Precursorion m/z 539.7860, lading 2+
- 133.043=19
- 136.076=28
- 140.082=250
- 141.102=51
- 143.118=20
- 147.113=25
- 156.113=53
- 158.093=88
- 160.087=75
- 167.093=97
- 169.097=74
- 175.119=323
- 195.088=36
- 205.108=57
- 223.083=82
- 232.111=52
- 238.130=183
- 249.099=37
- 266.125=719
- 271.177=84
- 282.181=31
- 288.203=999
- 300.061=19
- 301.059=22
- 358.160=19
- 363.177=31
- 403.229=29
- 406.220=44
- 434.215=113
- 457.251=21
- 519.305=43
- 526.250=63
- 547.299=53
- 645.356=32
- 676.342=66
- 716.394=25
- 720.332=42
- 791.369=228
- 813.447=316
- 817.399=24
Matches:
1. (cam)-AHPALEDLR, probability 60%
2. AH(cam)PALEDLR, probability 15%
Measured neutral mass: 1077.557 Da
Peak annotations (first sequence):
141.10 PA-CO internal
158.09 y1-NH3
169.10 PA internal
175.12 y1
238.13 a2
266.13 b2
271.18 y2-NH3
282.18 PAL internal
288.20 y2
358.16 LED internal
363.18 b3
403.23 y3
406.22 a4
434.22 b4
519.31 a5
526.25 PALED internal
547.30 b5
645.36 y5
676.34 b6
716.39 y6
791.37 b7
813.45 y7

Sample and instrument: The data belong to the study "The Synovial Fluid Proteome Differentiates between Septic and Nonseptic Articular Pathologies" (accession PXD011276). Species of origin: Equus caballus. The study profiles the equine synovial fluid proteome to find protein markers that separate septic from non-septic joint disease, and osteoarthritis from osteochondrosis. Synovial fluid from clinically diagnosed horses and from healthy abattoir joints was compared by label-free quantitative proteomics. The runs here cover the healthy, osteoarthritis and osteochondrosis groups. Sample conditions: material: synovial fluid; health: healthy; collection: post mortem, abattoir; extract: ProteoMiner low-abundance protein enrichment, on-bead tryptic digest. Digestion was done with trypsin. Acquisition instrument: Q Exactive.